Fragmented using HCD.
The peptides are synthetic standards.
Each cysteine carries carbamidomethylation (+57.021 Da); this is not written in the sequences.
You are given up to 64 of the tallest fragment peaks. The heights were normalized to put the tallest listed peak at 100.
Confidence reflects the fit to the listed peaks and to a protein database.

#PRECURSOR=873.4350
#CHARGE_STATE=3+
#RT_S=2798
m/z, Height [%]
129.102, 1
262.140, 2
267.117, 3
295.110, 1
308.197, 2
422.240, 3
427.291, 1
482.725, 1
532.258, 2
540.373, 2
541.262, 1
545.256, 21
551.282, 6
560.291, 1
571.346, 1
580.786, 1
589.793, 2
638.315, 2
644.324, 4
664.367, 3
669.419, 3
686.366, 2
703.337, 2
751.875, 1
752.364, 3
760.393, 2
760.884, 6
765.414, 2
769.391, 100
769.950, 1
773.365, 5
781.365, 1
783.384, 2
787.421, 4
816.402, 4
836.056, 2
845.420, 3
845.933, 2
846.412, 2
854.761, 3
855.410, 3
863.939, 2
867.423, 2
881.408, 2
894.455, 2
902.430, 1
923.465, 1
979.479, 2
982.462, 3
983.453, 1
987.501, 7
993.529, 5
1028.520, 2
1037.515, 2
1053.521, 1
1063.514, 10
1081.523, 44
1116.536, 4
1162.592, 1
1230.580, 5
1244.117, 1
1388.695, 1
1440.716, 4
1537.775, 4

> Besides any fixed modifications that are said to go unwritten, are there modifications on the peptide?
Nope.

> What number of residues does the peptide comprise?
23 residues.

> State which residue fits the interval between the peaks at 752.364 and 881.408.
Observed difference: 129.044. Matching residue: glutamate (E). Residue mass: 129.043.

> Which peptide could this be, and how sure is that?
#1 MYTDKLETVPPLNELTEVPGEDK (firm)

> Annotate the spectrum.
y14²⁺ 769.391 | b9 1081.523 | y5 545.256 | b9-H2O 1063.514 | y9 987.501 | y14-NH3²⁺ 760.884 | internal PPLNE 551.282 | y11 1230.580 | y7 773.365 | y6 644.324 | y10 1116.536 | y13 1440.716 | b14²⁺ 816.402 | y14 1537.775 | internal PPLN 422.240 | b8 982.462 | a2 267.117 | internal PPLNEL 664.367 | b6 752.364 | b7 881.408 | y14-H2O²⁺ 760.393 | b10²⁺ 589.793 | y2 262.140 | b18²⁺ 1037.515 | internal PPL 308.197 | precursor-H2O³⁺ 867.423 | b18-H2O²⁺ 1028.520 | b17-NH3²⁺ 979.479 | b9-H2O²⁺ 532.258 | b15-H2O²⁺ 863.939 | b11²⁺ 638.315 | b2 295.110 | b13²⁺ 751.875 | y21²⁺ 1162.592 | b12 1388.695 | y1-H2O 129.102 | b8-H2O²⁺ 482.725 | b10-H2O²⁺ 580.786 | a9 1053.521 | b9²⁺ 541.262 | b16²⁺ 923.465 | y22²⁺ 1244.117

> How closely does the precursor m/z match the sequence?
Against the calculated m/z of 873.4350, the error is 0.0 ppm.